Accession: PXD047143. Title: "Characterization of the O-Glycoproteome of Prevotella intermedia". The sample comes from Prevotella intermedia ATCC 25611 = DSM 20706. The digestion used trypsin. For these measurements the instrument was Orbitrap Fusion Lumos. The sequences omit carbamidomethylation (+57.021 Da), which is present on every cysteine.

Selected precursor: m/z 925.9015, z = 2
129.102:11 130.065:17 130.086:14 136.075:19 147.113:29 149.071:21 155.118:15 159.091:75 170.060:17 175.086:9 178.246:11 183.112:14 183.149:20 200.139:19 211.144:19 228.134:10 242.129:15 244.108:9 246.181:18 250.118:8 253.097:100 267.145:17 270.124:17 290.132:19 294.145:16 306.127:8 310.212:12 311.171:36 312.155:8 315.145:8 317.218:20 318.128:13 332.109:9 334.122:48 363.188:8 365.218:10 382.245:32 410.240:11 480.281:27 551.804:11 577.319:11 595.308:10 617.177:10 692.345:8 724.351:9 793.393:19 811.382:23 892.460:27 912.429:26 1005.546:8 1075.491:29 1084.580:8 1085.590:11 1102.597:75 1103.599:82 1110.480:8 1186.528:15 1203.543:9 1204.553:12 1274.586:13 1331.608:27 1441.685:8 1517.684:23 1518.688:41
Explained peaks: y1 = 147.113 | y2 = 246.181 | y3 = 317.218 | y4 = 480.281 | y5 = 595.308 | y6 = 724.351 | y7 = 811.382 | y8 = 912.429 | y9 = 1075.491 | y10 = 1203.543 | y11 = 1274.586 | y12 = 1331.608 | y13 = 1517.684 | b2 = 334.122 | y1-H2O = 129.102 | y1-NH3 = 130.086 | y10-NH3 = 1186.528 | b2-CH4SO = 270.124 | a2 = 306.127 | int(WGA) = 315.145 | int(TSE) = 318.128 | int(SED) = 332.109 | immonium Y = 136.075 | immonium W = 159.091 | y10 iso1 = 1204.553 | y13 iso1 = 1518.688
Proposed sequence: WM[Oxidation]WGAQYTSEDYAVK (confident, 99%)
Modifications: oxidation on M2
Formula: C85H115N19O26S
Error: -5.2 ppm
Explained intensity: 42%
Taxon: Prevotella intermedia